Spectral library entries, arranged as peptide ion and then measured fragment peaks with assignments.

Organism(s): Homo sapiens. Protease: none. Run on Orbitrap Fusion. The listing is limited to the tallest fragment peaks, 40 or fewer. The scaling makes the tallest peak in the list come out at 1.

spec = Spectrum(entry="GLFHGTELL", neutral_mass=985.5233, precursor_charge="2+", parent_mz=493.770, mz=[986.531,968.517,950.508,940.525,855.435,837.425,827.441,816.420,809.431,743.436,742.351,724.341,714.357,698.326,696.346,685.331,613.309,595.297,572.246,554.237,538.265,512.263,484.267,455.240,427.246,425.180,407.168,342.156,285.135,278.125,268.108,257.140,245.186,195.088,171.113,143.118,132.102,120.081,110.071,86.096], rel_int=[0.599,0.097,0.017,0.033,1.000,0.084,0.233,0.057,0.041,0.013,0.556,0.104,0.052,0.016,0.016,0.018,0.074,0.036,0.015,0.013,0.015,0.037,0.014,0.047,0.039,0.027,0.013,0.018,0.051,0.013,0.012,0.027,0.079,0.045,0.016,0.049,0.305,0.038,0.116,0.561], ann=["precursor","","","","b_8","b_8-H2O","a_8","y_7","","","b_7","b_7-H2O","a_7","","","","b_6","b_6-H2O","","","","b_5","a_5","b_4","a_4","int HGTE","","int FHG","int FH","","","int FH-CO","y_2","int HG","b_2","a_2","y_1","immonium F","immonium H","immonium L/I"])
Chance of being right: 0.99